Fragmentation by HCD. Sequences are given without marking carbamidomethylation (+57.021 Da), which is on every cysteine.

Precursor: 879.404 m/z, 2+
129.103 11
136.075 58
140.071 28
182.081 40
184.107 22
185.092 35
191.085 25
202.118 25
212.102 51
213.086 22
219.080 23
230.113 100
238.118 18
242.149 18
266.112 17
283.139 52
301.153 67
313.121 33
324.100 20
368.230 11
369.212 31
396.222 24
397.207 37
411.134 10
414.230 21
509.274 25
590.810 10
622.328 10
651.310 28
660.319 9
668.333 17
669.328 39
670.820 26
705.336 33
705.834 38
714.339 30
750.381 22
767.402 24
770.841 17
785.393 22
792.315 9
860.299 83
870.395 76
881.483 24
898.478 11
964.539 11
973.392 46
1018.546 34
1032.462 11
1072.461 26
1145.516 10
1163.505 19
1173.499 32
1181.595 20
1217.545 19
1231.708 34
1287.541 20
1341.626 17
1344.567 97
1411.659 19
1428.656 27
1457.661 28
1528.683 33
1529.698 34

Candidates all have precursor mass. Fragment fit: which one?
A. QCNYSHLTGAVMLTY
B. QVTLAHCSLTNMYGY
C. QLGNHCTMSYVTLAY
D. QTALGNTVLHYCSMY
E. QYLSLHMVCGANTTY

D fits best. Compare the matched b and y ions: 1 for A, 1 for B, 2 for C, 13 for D and 1 for E.

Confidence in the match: high
Ions assigned:
mz,ion
230.113,b2
1344.567,y11
860.299,y6
870.395,precursor-H2O++
301.153,b3
136.075,imm. Y
283.139,b3-H2O
212.102,b2-H2O
973.392,y7
182.081,y1
669.328,b7-NH3
397.207,b4-NH3
1018.546,b10-NH3
1529.698,y13 iso1
313.121,y2
1528.683,y13
1173.499,y9
714.339,b13-H2O++
1457.661,y12
1428.656,b13-NH3
1072.461,y8
670.820,b12-H2O++
202.118,a2
191.085,int SM-CO
509.274,b10-H2O++
396.222,b4-H2O
767.402,b8-H2O
881.483,b9-NH3
219.080,int SM
213.086,b2-NH3
414.230,b4
324.100,int YC
1287.541,y10
1181.595,b11-NH3
242.149,int ALG
1341.626,b12-NH3
668.333,b7-H2O
590.810,b11-H2O++
411.134,int YCS